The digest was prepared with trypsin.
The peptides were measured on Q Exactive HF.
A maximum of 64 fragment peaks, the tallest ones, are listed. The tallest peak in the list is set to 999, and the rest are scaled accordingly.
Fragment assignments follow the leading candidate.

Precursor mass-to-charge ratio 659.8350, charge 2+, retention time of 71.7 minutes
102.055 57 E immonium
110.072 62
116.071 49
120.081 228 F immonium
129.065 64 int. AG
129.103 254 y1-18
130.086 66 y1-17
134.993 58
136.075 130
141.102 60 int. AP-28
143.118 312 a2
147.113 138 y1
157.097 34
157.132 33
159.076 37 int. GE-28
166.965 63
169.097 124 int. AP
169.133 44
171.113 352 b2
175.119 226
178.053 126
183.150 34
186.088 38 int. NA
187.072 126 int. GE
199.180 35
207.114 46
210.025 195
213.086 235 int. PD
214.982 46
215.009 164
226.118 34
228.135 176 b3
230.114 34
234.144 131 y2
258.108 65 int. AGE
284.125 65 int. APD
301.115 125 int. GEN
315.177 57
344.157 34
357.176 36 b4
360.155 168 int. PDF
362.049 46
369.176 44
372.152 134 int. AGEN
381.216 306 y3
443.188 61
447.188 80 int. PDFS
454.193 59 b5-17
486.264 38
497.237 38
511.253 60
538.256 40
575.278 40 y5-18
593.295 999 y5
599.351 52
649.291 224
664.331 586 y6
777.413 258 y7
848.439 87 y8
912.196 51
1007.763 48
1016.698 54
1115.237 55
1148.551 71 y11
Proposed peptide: VAGENALAPDFSK - near certain
PTMs: none | Formula: C58H91N15O20 | Calculated monoisotopic mass: 1317.6565 Da | Bonds covered: 10 of 12 | Residues whose order the peaks leave open: V1-A2, P9-D10